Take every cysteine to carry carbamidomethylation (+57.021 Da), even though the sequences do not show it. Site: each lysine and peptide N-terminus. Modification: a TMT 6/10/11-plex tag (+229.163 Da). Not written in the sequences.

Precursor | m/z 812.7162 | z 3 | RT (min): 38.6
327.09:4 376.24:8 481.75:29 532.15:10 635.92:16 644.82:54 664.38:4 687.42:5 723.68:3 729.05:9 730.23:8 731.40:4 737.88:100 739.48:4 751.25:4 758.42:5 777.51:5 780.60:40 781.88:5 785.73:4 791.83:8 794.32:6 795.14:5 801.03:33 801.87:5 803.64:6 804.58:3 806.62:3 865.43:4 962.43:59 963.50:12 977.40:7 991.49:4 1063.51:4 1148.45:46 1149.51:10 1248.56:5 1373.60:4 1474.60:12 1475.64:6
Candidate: CSSSYYGNPQTPGGSCQK 0.90
PTMs: only the fixed ones; Monoisotopic mass: 2435.1251 Da; Matched intensity: 72%; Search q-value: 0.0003; Species: Homo sapiens; Residues the ladder does not order: C1-Y6, G7-N8, P9-Q10, C16-Q17
Labelled peaks:
376.24	y1+
664.38	y3+
751.25	y4+
865.43	y6+
962.43	y7+
481.75	y7++
1063.51	y8+
532.15	y8++
644.82	y10++
977.40	b6+
1148.45	b8+
1373.60	b10+
687.42	b10++
1474.60	b11+
737.88	b11++
635.92	y10-H2O++
729.05	b11-H2O++
777.51	b12-H2O++
963.50	y7+ iso1
1149.51	b8+ iso1
1475.64	b11+ iso1

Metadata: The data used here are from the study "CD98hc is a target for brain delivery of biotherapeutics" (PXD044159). Organism of origin: Homo sapiens. Enzyme: trypsin. Instrument = Orbitrap Fusion; fragmentation = CID. The fragment scans are low resolution (about ±0.5 m/z).